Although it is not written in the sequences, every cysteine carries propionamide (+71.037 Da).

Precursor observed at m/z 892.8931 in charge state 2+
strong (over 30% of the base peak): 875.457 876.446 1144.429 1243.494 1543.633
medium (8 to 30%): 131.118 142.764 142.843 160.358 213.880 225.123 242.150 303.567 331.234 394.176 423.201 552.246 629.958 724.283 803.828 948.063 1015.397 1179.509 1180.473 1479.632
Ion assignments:
* 225.123 = b2-NH3
* 242.150 = b2
* 423.201 = y3
* 552.246 = y4
* 724.283 = y6
* 1015.397 = y8
* 1144.429 = y9
* 1243.494 = y10
* 1479.632 = y14-CH4SO
* 1543.633 = y14
Peptide: IQGGSVVEM[Dioxidation]QGDEM[Oxidation]TR [tentative, 40%]
Observed mass: 1783.772 Da

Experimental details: The sample is from Bos taurus. Sample details: strain: German Holstein; material: kidney cortex and medulla; medium: total mixed ration, 15% crude protein. Protease: trypsin. Acquisition instrument: Q Exactive HF.